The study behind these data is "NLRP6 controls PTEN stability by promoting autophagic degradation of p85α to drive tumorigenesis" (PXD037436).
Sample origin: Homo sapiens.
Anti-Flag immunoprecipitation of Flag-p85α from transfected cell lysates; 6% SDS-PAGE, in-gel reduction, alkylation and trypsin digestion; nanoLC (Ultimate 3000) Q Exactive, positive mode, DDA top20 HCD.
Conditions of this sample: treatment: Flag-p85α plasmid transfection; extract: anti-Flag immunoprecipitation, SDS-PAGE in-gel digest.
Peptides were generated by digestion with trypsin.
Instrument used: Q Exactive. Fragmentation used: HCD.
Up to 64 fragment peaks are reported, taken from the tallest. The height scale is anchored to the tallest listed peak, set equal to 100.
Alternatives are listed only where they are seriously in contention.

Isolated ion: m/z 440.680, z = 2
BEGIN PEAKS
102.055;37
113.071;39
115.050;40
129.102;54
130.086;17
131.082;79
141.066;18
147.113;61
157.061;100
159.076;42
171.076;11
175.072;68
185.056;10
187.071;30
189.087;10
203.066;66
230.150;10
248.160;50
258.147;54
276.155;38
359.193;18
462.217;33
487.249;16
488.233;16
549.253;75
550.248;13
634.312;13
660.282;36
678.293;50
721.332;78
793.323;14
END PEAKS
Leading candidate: SDESGEEK, probability 0.99
Mods: none; Elemental formula: C33H53N9O19; Share of listed intensity explained: 57%; Bonds covered: 6 of 7; From protein: La-related protein 1 (LARP1, Q6PKG0); Organism: Homo sapiens; Residues whose order the peaks leave open: G5-E6
Peak identities: Imm-E 102.055, y1-H2O 129.102, y1-NH3 130.086, y1 147.113, internal GE-CO 159.076, a2 175.072, b2-H2O 185.056, internal GE 187.071, b2 203.066, y2-H2O 258.147, y2 276.155, y4 462.217, y5 549.253, y6-H2O 660.282, y6 678.293, y7 793.323